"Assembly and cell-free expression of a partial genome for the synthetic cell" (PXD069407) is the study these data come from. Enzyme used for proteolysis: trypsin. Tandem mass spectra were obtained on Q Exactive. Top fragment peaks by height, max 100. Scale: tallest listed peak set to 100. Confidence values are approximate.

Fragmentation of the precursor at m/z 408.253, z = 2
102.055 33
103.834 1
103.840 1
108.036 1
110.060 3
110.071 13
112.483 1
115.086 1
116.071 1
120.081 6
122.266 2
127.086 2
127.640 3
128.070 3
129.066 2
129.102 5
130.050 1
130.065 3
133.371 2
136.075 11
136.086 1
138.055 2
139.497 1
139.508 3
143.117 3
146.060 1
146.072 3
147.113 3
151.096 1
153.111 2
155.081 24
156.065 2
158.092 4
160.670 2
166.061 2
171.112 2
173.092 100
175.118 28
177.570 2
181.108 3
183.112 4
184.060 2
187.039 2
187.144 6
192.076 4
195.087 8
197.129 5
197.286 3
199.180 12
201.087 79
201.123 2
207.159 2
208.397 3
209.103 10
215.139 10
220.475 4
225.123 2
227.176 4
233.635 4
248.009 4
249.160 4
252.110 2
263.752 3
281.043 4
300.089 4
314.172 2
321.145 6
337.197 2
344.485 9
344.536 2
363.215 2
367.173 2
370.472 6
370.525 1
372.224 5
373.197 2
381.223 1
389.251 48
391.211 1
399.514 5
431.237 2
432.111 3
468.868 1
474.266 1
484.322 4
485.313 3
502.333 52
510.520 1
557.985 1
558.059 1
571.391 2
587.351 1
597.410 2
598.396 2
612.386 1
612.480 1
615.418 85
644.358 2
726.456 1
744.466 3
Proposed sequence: EALLNKK [tentative, 60%]; or AELLNKK [speculative, 10%]
What each peak is under the best match: {"a1": 102.055, "y1-H2O": 129.102, "y1": 147.113, "a2": 173.092, "int(LL-CO)": 199.180, "b2": 201.087, "int(LL)": 227.176, "b3": 314.172, "y3-NH3": 372.224, "y3": 389.251, "y4-H2O": 484.322, "y4-NH3": 485.313, "y4": 502.333, "y5-NH3": 598.396, "y5": 615.418}